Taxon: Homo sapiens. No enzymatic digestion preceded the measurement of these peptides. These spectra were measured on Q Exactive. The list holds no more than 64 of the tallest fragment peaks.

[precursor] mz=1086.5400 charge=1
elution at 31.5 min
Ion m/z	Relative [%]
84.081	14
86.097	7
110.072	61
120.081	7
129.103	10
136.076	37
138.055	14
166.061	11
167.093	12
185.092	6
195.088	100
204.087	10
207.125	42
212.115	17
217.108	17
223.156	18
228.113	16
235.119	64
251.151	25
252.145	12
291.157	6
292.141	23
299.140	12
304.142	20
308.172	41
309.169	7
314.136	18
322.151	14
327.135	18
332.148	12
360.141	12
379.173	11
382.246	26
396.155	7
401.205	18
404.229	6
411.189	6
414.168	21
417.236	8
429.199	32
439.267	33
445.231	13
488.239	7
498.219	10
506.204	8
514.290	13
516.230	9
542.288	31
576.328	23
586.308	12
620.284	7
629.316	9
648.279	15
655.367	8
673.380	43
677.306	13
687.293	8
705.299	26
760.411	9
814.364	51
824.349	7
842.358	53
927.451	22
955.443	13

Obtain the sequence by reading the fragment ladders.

Precursor record: m/z 1086.5400 | charge 1+ | neutral mass 1085.533 Da.

From the C-terminus, the y series, with water plus one proton (19.018) as its origin:
y 382.246: +363.228 = an unread stretch
y 439.267: +57.021 = G
y 576.328: +137.061 = H
y 673.380: +97.052 = P
y 760.411: +87.031 = S
From the final y ion to the full peptide (MH+): 326.13 = perhaps Y + Y

Start at 1.007 (a proton) and follow the b series from the N-terminus:
b2 327.135: +326.128 = perhaps Y + Y
b3 414.168: +87.033 = S
b5 648.279: +234.111 = a gap, perhaps A + Y, or F + S, or H + P
b6 705.299: +57.020 = G
b7 842.358: +137.059 = H
b8 955.443: +113.085 = L/I
Spacing between the final b ion and MH+ minus water: 113.09 = L/I

Sequence with mass gaps: [326.128 Da]SPHGHLL. Any L could be I.

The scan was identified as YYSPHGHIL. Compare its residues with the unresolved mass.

The gap of 326.128 is YY, calculated 326.127.
Peptide mass: 1085.529 Da (calculated).

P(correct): 99%
Matched peaks:
* 382.246 = y3
* 439.267 = y4
* 576.328 = y5
* 673.380 = y6
* 760.411 = y7
* 327.135 = b2
* 414.168 = b3
* 648.279 = b5
* 705.299 = b6
* 842.358 = b7
* 955.443 = b8
* 687.293 = b6-H2O
* 824.349 = b7-H2O
* 299.140 = a2
* 620.284 = a5
* 677.306 = a6
* 814.364 = a7
* 927.451 = a8
* 292.141 = int(PHG)
* 304.142 = int(SPH-H2O)
* 308.172 = int(GHI)
* 322.151 = int(SPH)
* 332.148 = int(HGH)
* 379.173 = int(SPHG)
* 429.199 = int(PHGH)
* 445.231 = int(HGHI)
* 542.288 = int(PHGHI)
* 86.097 = immonium L/I
* 110.072 = immonium H
* 136.076 = immonium Y